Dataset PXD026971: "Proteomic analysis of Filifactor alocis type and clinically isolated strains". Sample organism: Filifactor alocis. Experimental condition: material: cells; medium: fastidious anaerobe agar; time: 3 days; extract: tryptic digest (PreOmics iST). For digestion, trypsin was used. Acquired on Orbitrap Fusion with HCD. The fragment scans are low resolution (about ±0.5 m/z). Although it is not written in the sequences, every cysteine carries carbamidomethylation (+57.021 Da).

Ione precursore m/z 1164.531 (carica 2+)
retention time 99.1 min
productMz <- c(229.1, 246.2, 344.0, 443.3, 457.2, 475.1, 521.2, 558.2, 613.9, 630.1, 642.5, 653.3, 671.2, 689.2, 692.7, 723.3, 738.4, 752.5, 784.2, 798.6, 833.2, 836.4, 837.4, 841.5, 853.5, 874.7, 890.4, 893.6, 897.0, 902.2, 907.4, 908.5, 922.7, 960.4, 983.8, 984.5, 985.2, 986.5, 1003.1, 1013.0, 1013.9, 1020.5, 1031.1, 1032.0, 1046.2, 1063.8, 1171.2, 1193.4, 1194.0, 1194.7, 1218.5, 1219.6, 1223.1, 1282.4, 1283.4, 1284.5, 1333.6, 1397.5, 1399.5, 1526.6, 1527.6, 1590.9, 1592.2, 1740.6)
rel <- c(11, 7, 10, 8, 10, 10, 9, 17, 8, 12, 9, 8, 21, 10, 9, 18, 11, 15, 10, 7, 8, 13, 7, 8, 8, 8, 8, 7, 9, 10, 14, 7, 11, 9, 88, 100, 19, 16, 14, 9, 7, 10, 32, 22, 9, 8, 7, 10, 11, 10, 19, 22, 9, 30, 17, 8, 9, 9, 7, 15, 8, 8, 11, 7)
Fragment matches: 229.1 -> b2, 246.2 -> y2, 457.2 -> b4, 521.2 -> y4, 689.2 -> b6, 723.3 -> y6, 836.4 -> y7, 837.4 -> y7 M+1, 890.4 -> y8-NH3, 907.4 -> y8, 908.5 -> y8 M+1, 1020.5 -> y9-H2O, 1282.4 -> y11, 1283.4 -> y11 M+1, 1397.5 -> y12, 1526.6 -> y13, 1527.6 -> y13 M+1, 1740.6 -> y15
Call: IDIDMTIEDPM(+15.99)MALSDQFAR
Confidence: 0.60
Competing matches: IDIDMTIEDPMM(+15.99)ALSDQFAR (0.40)
Same sequence; the site is what is uncertain.
Protein's organism: Filifactor alocis